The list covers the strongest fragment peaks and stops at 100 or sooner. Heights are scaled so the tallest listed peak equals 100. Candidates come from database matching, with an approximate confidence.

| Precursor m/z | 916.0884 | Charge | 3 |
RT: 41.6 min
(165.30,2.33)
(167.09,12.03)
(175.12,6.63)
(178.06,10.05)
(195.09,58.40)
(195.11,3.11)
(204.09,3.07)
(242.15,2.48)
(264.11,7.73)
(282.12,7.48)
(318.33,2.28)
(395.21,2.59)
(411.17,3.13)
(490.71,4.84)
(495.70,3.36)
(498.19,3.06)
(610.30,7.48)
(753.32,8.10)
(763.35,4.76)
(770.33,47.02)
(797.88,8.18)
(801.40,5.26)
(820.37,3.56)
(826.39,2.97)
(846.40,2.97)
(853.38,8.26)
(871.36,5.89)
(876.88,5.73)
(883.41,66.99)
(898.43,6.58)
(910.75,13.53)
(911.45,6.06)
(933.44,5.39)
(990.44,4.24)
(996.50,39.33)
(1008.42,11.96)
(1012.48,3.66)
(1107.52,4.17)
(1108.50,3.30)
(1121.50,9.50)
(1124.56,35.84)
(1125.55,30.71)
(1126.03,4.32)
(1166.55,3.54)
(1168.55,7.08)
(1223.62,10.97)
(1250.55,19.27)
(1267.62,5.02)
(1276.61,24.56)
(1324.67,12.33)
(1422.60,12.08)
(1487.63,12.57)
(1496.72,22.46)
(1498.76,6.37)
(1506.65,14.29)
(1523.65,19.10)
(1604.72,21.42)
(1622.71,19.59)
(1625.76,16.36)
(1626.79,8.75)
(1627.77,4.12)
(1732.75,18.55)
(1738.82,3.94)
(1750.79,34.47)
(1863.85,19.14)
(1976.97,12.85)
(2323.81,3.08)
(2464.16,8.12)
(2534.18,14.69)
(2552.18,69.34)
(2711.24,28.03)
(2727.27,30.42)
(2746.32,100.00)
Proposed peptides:
#1 GHSESSGQTHLEGDTVQIIC[+57.0215]NTGYR 0.99
Modifications: carbamidomethylation on C20 | Formula: C112H176N36O43S | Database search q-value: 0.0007 | Precursor neutral mass: 2745.243 Da | Stretches of unproven order: G1-H2, S6-T9, G13-D14, G23-Y24
Matched peaks: 167.09 a2, 175.12 y1, 195.09 b2, 264.11 b3-H2O, 282.12 b3, 395.21 y3, 411.17 b4, 495.70 b10-H2O++, 498.19 b5, 610.30 y5, 753.32 b15-H2O++, 770.33 y6, 871.36 b9, 883.41 y7, 996.50 y8, 1008.42 b10, 1107.52 y9-NH3, 1121.50 b11, 1124.56 y9, 1126.03 b21++, 1168.55 y21++, 1223.62 y10, 1250.55 b12, 1276.61 y23++, 1324.67 y11, 1422.60 b14, 1496.72 y13, 1506.65 b15-NH3, 1523.65 b15, 1604.72 b16-H2O, 1622.71 b16, 1625.76 y14, 1732.75 b17-H2O, 1750.79 b17, 1863.85 b18, 1976.97 b19, 2534.18 y23-H2O, 2552.18 y23

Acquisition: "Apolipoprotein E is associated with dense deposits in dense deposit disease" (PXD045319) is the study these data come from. This one is from Homo sapiens. Sample conditions: material: laser-microdissected glomeruli (FFPE kidney biopsy); clinical group: dense deposit disease. Cleavage enzyme: trypsin.